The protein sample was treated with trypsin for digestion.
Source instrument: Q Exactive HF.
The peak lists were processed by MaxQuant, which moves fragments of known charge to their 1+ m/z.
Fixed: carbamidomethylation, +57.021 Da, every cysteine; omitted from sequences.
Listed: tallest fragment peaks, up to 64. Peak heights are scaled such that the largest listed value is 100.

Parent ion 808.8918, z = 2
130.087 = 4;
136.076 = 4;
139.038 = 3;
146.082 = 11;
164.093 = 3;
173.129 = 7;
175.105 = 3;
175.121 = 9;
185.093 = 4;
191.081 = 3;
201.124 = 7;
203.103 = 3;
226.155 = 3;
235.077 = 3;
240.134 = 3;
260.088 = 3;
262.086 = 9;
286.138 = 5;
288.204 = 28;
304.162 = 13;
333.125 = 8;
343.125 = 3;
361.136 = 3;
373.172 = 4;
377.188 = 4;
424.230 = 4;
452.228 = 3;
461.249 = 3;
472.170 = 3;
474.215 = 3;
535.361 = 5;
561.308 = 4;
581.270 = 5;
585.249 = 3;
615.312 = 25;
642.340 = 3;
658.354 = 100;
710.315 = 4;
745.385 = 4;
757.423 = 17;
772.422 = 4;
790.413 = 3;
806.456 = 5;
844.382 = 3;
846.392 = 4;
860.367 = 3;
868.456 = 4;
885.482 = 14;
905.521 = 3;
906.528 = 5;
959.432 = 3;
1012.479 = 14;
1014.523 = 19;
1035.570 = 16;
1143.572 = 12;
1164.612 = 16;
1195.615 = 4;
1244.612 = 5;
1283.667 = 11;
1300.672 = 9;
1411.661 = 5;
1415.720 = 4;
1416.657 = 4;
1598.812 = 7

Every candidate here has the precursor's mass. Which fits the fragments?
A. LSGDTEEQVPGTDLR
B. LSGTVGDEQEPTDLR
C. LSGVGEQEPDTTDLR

Candidate A: LSGDTEEQVPGTDLR. The number of matched b and y ions is 15 for A, 4 for B and 4 for C.

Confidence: 99%
Identified fragments:
a2 173.13
y1 175.12
b2 201.12
b3-H2O 240.13
internal-SGD 260.09
y2 288.20
internal-SGDT 361.14
b4 373.17
b5 474.22
y5 561.31
b6-H2O 585.25
y6 658.35
y7 757.42
b8 860.37
y8-NH3 868.46
y8 885.48
b9 959.43
y9 1014.52
y10 1143.57
y11 1244.61
y13 1416.66